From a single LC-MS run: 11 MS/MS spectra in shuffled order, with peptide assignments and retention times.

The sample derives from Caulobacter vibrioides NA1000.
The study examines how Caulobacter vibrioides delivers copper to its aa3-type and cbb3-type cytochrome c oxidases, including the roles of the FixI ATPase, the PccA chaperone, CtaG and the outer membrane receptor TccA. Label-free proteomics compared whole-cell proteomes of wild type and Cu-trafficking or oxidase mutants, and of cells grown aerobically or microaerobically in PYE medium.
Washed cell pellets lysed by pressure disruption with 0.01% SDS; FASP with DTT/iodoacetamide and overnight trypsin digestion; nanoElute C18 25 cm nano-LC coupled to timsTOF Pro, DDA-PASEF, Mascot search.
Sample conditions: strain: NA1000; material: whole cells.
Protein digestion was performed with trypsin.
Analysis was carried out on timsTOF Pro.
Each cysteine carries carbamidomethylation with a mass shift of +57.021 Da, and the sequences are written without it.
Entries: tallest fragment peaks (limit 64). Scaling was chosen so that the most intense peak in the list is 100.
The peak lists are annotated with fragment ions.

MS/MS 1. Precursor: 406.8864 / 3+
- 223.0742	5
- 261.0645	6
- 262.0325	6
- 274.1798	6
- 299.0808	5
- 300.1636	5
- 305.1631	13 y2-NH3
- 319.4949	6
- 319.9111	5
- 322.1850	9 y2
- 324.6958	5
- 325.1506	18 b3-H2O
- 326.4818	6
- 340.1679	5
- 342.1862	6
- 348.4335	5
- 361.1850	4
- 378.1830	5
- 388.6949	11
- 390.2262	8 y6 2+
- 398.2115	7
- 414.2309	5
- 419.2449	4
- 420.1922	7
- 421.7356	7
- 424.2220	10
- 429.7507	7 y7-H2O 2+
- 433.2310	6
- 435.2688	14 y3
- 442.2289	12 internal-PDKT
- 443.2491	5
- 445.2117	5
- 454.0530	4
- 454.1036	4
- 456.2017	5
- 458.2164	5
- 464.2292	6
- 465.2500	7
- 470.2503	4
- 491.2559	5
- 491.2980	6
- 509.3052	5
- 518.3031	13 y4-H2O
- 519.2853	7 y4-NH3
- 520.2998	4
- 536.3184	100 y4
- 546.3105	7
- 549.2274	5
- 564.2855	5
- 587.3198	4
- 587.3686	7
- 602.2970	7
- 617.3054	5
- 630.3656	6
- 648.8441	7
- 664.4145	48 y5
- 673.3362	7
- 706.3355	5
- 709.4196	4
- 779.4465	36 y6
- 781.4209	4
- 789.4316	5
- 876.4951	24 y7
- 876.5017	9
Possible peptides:
  QVDPDKTLFR: 0.99
Elution time: 27.4 minutes

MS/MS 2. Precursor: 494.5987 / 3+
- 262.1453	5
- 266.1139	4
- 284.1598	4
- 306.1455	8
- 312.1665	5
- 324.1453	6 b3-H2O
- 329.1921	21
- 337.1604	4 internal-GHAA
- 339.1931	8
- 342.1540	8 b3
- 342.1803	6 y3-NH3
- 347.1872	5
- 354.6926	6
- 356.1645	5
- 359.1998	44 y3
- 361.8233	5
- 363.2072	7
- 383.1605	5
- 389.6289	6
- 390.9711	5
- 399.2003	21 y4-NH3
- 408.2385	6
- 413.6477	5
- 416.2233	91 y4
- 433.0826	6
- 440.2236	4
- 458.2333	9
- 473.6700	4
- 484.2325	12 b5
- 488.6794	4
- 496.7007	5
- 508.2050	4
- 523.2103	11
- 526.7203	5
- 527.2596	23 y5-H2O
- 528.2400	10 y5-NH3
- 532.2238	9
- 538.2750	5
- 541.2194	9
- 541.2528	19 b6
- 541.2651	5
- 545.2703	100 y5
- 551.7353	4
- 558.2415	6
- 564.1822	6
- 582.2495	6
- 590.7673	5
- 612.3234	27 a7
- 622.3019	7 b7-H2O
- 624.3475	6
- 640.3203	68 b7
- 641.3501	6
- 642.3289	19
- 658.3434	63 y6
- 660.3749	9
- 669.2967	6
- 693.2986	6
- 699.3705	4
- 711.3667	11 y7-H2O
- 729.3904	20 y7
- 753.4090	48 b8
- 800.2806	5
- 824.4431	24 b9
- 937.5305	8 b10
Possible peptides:
  FGHAAGVIALEGPSR: 0.99
Elution time: 31.1 minutes

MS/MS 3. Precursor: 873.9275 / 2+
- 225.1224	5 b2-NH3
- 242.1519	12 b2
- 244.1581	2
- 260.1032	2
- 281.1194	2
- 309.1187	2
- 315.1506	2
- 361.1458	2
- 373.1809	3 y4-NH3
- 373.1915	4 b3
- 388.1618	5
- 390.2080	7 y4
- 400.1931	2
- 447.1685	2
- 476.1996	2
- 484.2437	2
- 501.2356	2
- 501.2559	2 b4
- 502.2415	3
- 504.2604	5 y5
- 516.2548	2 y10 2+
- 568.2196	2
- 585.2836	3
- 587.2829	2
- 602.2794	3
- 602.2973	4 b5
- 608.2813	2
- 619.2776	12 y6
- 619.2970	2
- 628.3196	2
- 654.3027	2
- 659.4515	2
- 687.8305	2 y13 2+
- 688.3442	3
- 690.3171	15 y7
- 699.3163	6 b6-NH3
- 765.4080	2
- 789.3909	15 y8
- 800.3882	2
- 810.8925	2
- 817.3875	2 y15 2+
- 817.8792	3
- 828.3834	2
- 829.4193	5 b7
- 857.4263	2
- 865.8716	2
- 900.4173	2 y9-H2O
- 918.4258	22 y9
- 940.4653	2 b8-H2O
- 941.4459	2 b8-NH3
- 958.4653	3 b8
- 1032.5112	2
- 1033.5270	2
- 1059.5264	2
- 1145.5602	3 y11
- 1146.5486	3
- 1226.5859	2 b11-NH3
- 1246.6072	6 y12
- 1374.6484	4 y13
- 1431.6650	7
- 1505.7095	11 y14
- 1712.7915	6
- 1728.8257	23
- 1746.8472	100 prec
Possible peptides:
  IQMQTNLEVADNSGAR: 0.99
Elution time: 30.5 minutes

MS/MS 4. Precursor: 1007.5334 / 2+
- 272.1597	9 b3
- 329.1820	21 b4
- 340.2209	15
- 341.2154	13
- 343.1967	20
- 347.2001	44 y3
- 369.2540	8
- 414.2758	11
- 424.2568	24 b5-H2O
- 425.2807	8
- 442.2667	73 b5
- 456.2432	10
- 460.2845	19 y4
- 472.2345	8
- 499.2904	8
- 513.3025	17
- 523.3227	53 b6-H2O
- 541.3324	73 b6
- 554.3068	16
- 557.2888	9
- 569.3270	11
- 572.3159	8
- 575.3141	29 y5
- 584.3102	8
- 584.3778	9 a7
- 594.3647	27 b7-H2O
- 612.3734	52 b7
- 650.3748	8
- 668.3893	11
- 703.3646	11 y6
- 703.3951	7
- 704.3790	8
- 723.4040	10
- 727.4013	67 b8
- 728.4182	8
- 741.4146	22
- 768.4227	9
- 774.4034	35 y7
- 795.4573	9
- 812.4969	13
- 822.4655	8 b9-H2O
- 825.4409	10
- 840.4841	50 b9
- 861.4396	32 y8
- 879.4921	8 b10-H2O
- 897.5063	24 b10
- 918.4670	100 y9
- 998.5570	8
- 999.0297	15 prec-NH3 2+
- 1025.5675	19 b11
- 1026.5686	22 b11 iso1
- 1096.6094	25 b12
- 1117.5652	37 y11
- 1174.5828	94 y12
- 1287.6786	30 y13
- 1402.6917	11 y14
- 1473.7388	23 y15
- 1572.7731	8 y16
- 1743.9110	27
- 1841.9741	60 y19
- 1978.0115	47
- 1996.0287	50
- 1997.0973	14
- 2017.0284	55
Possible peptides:
  TAVGLVADLGQAGSAQDLTAR: 0.99
Elution time: 39.1 minutes

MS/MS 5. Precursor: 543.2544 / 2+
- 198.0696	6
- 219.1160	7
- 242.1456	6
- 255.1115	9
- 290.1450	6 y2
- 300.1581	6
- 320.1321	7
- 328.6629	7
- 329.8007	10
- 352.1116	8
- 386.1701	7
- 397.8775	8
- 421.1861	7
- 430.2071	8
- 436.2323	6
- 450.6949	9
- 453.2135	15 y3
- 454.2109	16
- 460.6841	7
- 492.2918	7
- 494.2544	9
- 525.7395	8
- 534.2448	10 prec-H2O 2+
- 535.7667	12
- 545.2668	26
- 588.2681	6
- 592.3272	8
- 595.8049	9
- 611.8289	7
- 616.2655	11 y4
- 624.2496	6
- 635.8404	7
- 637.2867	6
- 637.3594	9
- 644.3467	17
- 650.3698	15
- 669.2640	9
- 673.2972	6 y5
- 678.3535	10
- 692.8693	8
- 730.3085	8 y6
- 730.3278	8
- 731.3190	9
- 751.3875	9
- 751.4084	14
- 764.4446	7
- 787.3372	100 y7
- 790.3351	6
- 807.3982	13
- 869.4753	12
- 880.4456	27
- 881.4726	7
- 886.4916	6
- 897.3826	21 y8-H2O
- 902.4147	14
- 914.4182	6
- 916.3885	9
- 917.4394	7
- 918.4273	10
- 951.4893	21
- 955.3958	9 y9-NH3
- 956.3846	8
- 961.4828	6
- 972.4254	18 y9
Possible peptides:
  LGQGGGYYDR: 0.99
Elution time: 18.7 minutes

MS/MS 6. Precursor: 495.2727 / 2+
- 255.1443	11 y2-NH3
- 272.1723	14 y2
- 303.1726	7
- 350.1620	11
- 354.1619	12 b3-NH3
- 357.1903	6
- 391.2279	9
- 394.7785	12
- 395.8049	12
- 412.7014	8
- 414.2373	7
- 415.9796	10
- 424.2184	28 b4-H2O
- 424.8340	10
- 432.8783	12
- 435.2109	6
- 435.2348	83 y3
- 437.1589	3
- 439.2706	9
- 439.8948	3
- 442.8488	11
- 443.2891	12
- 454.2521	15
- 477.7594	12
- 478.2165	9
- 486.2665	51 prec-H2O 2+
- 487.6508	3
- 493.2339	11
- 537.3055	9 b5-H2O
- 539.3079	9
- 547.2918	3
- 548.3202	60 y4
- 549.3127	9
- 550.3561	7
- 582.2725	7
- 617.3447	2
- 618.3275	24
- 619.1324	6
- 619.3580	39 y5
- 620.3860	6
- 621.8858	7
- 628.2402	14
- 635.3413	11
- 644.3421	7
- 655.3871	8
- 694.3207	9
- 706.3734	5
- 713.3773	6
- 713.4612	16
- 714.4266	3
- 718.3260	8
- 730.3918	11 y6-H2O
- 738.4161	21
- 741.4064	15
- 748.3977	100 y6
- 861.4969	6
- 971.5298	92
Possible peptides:
  QLEAIYPR: 0.99
Elution time: 29.0 minutes

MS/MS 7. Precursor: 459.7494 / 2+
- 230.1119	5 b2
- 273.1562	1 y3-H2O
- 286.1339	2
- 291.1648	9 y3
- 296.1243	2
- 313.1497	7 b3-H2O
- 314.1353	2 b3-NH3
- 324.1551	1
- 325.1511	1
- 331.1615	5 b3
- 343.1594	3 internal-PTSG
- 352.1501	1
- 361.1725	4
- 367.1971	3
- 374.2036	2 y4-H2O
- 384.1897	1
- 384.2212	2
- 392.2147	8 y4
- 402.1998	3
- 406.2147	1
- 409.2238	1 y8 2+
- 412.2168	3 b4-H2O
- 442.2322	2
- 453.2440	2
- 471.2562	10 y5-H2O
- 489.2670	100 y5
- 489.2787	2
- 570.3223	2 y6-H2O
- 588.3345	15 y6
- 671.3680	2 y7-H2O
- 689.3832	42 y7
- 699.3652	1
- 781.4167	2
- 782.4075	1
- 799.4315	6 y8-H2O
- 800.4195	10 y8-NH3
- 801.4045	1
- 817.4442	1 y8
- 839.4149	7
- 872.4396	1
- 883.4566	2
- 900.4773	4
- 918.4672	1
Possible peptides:
  TQTVPTSGK: 0.99
Elution time: 13.4 minutes

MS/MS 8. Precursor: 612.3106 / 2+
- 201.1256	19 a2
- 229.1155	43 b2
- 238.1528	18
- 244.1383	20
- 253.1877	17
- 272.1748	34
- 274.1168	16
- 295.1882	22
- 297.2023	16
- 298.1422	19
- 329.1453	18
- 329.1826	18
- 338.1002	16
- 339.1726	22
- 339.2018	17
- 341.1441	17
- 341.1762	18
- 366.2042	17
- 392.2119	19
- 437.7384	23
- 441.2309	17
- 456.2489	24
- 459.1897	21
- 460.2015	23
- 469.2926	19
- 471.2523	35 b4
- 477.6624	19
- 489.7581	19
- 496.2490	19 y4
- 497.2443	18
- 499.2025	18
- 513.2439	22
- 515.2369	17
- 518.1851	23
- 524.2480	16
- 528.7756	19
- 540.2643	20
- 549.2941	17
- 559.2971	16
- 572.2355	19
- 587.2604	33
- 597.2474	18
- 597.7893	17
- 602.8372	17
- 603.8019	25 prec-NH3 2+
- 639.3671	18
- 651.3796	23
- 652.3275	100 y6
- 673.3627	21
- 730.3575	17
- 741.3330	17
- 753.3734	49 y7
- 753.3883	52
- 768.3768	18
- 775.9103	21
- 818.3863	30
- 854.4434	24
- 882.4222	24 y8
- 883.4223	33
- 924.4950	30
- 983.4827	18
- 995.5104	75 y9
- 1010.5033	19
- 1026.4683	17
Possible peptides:
  DLLETGVSDFK: 0.99
Elution time: 37.7 minutes

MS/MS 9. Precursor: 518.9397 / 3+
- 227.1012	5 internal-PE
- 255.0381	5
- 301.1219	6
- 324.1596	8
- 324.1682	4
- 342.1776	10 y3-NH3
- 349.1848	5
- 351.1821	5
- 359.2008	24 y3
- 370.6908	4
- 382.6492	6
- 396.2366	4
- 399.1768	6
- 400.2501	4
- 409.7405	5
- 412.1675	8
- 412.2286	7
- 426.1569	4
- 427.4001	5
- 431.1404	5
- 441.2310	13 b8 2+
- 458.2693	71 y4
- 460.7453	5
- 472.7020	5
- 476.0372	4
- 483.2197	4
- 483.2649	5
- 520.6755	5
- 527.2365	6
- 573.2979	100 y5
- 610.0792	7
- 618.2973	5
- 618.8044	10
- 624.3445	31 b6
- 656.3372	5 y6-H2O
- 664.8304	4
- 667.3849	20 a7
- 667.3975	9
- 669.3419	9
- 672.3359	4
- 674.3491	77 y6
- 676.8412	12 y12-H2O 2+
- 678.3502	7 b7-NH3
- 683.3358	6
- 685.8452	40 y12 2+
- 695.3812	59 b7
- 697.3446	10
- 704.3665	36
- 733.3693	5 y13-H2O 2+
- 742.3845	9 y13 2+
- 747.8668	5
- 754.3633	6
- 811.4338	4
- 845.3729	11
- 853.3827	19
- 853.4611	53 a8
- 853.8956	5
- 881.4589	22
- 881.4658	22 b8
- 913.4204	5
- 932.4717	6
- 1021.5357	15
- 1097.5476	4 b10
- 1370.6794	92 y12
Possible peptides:
  ALGRPEAWTDVSPR: 0.99
Elution time: 29.8 minutes

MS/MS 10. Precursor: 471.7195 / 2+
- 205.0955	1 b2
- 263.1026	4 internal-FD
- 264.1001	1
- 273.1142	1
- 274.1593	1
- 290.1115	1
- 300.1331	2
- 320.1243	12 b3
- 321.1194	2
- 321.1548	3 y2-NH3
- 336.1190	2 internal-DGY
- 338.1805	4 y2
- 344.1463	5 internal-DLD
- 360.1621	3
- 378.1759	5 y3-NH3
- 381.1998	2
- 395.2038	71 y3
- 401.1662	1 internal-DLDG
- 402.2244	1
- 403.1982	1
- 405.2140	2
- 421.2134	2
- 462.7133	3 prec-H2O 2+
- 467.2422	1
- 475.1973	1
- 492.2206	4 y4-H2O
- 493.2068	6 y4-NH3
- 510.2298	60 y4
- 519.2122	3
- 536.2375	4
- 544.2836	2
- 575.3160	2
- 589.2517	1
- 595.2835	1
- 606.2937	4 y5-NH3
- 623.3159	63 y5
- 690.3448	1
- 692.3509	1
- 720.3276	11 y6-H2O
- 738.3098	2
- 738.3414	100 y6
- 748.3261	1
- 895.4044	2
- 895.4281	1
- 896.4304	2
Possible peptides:
  GFDLDGYR: 0.99
Elution time: 32.0 minutes

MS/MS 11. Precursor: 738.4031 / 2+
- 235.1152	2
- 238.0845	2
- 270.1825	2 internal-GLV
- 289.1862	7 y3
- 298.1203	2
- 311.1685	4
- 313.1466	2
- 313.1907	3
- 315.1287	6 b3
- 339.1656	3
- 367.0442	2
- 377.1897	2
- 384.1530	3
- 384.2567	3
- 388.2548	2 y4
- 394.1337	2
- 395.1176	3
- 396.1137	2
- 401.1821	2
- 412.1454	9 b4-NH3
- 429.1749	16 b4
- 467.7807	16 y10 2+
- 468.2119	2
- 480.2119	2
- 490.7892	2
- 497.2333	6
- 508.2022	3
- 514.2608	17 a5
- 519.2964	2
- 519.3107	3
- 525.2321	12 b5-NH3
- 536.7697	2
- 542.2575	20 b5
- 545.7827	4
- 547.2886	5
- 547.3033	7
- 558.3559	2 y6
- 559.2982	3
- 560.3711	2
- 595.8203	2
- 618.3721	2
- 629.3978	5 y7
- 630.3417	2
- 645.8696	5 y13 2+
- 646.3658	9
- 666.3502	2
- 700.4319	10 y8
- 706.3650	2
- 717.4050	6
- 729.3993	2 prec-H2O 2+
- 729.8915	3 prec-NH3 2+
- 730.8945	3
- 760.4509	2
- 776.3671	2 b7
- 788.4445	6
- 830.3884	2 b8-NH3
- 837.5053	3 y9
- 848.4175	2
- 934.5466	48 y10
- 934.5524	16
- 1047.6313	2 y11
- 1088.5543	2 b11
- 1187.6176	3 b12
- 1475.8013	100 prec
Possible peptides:
  GQENIPHAAGLVAAK: 0.99
Elution time: 26.4 minutes